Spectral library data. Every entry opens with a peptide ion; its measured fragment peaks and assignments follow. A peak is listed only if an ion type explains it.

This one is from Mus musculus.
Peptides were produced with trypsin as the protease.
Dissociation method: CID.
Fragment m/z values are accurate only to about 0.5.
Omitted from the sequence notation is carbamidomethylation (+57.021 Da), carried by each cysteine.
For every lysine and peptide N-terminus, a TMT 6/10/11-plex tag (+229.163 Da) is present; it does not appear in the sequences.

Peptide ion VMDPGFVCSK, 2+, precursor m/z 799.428
<peaks>
329.1 / 4 (b1)
376.3 / 2 (y1)
460.1 / 4 (b2)
575.1 / 79 (b3)
576.1 / 10 (b3 isotope)
623.1 / 3 (y3)
722.1 / 4 (y4)
790.4 / 8 (precursor-H2O++)
876.2 / 3 (b6)
975.3 / 3 (b7)
1023.5 / 100 (y7)
1138.5 / 5 (y8)
1269.6 / 6 (y9)
</peaks>
Confidence: 0.99